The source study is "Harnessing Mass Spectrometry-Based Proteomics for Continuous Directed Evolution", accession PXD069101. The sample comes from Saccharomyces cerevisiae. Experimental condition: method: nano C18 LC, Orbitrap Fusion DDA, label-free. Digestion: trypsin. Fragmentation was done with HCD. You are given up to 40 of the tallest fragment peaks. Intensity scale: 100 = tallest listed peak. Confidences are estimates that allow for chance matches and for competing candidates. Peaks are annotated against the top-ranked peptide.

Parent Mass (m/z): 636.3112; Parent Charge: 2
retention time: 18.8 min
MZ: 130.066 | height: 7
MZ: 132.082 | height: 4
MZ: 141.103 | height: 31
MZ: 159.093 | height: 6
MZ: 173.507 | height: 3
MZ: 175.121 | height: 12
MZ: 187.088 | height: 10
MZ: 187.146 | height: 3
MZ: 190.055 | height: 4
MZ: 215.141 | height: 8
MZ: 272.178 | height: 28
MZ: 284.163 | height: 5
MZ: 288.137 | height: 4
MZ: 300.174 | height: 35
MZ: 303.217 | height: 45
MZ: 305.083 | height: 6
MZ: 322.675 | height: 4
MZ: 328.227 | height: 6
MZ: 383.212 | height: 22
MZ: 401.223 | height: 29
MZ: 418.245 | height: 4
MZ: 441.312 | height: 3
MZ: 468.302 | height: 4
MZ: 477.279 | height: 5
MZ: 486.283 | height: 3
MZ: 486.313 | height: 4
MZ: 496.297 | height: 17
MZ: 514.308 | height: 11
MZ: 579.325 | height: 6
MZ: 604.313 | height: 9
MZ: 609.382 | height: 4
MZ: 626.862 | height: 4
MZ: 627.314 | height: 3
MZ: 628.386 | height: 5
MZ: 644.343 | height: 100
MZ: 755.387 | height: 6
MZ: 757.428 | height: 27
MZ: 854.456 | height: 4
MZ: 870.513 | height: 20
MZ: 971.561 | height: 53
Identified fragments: 175.121 [y1]; 755.387 [y6]; 854.456 [y7]; 190.055 [b1]; 305.083 [b2]; 604.313 [precursor-CH4SO²⁺]
Suggested sequence: [+42.0106]-M[+15.9949]DLVNHLTDR [strong]
Mods: acetylation on the N-terminus and oxidation on M1
Chemical formula: C52H86N16O19S
Monoisotopic mass: 1270.5976 Da
Mass error: +8.1 ppm
Explained intensity: 7%
Cleavages seen: 5 of 9
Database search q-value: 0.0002
Protein: ATP phosphoribosyltransferase (HIS1, P00498)
Location: 1-10
Order taken from the database: N5-D9